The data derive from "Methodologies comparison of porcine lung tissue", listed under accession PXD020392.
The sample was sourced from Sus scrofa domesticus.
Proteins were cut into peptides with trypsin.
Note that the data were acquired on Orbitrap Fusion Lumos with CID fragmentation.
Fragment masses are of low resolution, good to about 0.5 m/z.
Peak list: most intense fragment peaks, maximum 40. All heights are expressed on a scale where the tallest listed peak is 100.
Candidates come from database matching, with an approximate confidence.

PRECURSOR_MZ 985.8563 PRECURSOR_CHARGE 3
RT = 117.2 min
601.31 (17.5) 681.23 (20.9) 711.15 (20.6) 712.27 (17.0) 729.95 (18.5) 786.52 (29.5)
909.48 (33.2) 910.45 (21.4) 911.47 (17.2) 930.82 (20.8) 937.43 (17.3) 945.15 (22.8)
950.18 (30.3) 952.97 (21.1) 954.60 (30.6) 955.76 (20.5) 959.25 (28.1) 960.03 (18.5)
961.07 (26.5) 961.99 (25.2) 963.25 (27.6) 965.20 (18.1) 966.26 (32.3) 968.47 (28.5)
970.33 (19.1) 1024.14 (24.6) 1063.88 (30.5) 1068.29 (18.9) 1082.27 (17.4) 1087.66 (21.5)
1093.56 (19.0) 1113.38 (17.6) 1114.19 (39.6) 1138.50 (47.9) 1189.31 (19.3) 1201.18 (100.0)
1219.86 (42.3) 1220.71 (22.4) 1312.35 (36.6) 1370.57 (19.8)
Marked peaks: 681.23: y6, 909.48: y8, 1093.56: y10, 786.52: b12++, 1024.14: b16++, 1138.50: b18++, 1219.86: b19++, 1312.35: b21++, 910.45: y8 isotope
Likeliest peptide: [TMT6plex]-YGQVTPLEIDILYQLADLYNATGR
Estimated confidence: 60%
Competing matches: -
Neutral mass: 2954.547 Da